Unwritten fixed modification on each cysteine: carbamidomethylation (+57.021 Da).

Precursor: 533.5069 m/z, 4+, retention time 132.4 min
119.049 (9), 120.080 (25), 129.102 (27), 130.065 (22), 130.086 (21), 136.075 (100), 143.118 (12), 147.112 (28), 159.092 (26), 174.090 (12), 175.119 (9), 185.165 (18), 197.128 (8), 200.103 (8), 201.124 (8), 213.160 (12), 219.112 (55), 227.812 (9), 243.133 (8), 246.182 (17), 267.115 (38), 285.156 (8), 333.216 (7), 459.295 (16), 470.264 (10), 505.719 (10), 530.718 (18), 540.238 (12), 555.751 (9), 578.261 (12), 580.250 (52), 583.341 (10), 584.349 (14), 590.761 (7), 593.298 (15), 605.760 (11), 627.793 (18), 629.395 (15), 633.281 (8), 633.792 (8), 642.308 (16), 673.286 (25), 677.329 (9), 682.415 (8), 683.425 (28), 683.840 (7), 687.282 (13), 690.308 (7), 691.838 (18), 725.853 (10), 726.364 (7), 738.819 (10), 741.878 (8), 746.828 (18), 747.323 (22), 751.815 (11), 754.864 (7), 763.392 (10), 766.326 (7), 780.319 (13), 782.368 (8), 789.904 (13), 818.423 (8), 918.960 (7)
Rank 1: YMNSGPVVAMVWEGLNVVK + a potassium ion in place of a proton (+37.956 Da) (site open) 90%
Observed mass: 2129.998 Da
Assignments:
119.049 9 none
120.080 25 none
129.102 27 y1-H2O
130.065 22 none
130.086 21 y1-NH3
136.075 100 immonium Y
143.118 12 none
147.112 28 y1
159.092 26 immonium W
174.090 12 none
175.119 9 none
185.165 18 none
197.128 8 none
200.103 8 none
201.124 8 none
213.160 12 none
219.112 55 none
227.812 9 none
243.133 8 none
246.182 17 y2
267.115 38 a2
285.156 8 int(GLN)
333.216 7 none
459.295 16 y4
470.264 10 none
505.719 10 none
530.718 18 none
540.238 12 none
555.751 9 none
578.261 12 none
580.250 52 none
583.341 10 none
584.349 14 none
590.761 7 none
593.298 15 none
605.760 11 none
627.793 18 none
629.395 15 y6
633.281 8 none
633.792 8 y11-NH3++
642.308 16 y11++
673.286 25 none
677.329 9 none
682.415 8 none
683.425 28 none
683.840 7 none
687.282 13 none
690.308 7 none
691.838 18 y12++
725.853 10 none
726.364 7 none
738.819 10 none
741.878 8 none
746.828 18 none
747.323 22 none
751.815 11 none
754.864 7 none
763.392 10 none
766.326 7 none
780.319 13 none
782.368 8 none
789.904 13 y14++
818.423 8 y15++
918.960 7 y17++

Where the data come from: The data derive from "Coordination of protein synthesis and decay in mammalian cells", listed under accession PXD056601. Sample source (organism): Mus musculus. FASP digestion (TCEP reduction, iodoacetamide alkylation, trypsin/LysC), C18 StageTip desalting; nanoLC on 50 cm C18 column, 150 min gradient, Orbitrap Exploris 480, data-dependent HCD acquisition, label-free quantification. The proteins underwent trypsin digestion. The peptide ions were fragmented by HCD; the mass spectrometer was Orbitrap Exploris 480.